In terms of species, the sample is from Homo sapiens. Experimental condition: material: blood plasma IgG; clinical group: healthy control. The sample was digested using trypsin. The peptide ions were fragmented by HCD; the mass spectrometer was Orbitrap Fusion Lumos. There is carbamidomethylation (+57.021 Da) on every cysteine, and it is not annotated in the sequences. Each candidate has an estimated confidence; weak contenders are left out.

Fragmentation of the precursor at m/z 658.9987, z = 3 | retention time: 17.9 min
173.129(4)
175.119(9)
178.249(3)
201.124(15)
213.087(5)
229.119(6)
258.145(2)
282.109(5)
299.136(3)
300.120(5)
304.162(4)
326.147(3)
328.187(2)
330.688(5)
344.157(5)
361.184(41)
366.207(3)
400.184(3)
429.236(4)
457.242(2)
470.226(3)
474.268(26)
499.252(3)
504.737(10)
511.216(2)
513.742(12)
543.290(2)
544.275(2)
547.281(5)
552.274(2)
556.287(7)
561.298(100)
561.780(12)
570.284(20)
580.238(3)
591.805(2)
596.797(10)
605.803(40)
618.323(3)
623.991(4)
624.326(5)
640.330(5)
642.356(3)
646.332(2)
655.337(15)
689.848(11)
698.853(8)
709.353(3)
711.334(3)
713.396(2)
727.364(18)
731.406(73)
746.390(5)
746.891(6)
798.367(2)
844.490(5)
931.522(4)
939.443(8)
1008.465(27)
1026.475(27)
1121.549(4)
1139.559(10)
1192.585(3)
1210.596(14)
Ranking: {"GDIVMTQSPDSLAVSLGER": "99%"}
Formula: C82H139N23O31S; Explained intensity: 50%; Cleavages seen: 9 of 18; Protein's organism: Homo sapiens; Observed mass: 1973.974 Da; Termini: one end was not made by the enzyme
Assigned peaks:
| m/z | ion |
|---|---|
| 173.129 | int(SL-CO) |
| 175.119 | y1 |
| 201.124 | int(SL) |
| 213.087 | int(PD) |
| 229.119 | int(DI) |
| 258.145 | a3 |
| 282.109 | int(SPD-H2O) |
| 300.120 | int(SPD) |
| 304.162 | y2 |
| 328.187 | int(DIV) |
| 330.688 | y6++ |
| 344.157 | y3-NH3 |
| 361.184 | y3 |
| 366.207 | y7++ |
| 457.242 | y4-NH3 |
| 474.268 | y4 |
| 543.290 | y5-H2O |
| 544.275 | y5-NH3 |
| 561.298 | y5 |
| 642.356 | y6-H2O |
| 713.396 | y7-H2O |
| 731.406 | y7 |
| 844.490 | y8 |
| 931.522 | y9 |